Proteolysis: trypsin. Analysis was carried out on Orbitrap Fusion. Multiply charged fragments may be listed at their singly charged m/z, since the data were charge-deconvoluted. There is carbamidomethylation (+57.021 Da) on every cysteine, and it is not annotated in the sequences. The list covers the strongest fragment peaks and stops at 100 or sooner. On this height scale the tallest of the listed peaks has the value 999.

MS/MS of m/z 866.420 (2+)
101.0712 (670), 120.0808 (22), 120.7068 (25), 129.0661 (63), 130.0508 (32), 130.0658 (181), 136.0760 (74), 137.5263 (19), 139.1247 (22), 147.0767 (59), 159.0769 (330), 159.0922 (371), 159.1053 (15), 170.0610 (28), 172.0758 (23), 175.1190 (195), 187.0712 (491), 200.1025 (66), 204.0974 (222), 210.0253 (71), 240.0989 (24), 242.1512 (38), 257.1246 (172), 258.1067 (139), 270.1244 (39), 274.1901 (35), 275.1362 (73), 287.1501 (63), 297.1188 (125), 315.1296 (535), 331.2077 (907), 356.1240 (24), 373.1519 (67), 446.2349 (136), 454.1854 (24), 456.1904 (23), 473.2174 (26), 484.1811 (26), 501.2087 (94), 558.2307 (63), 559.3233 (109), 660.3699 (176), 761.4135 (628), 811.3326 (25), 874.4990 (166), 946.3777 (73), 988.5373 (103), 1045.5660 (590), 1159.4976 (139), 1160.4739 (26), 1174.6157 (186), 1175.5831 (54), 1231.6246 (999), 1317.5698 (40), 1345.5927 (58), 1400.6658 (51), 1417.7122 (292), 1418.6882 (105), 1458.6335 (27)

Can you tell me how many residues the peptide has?
Length: 16 residues.

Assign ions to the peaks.
175.1190 [y1], 274.1901 [y2], 331.2077 [y3], 446.2349 [y4], 559.3233 [y5], 660.3699 [y6], 761.4135 [y7], 874.4990 [y8], 988.5373 [y9], 1045.5660 [y10], 1174.6157 [y11], 1231.6246 [y12], 1417.7122 [y13], 187.0712 [b2], 315.1296 [b3], 501.2087 [b4], 558.2307 [b5], 1458.6335 [b14], 1400.6658 [y13-NH3], 297.1188 [b3-H2O], 484.1811 [b4-NH3], 159.0769 [a2], 473.2174 [a4], 200.1025 [int AQ], 373.1519 [int WGE], 101.0712 [immonium Q], 159.0922 [immonium W]

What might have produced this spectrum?
DAQWGEGNITTLDGVR (very high)

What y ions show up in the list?
y1, y2, y3, y4, y5, y6, y7, y8, y9, y10, y11, y12 and y13.

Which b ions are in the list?
b2, b3, b4, b5 and b14.

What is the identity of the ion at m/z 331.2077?
The ion observed at m/z 331.2077 is y3. It represents the last 3 residues (GVR), charge 1+.

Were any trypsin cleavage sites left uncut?
No missed cleavages.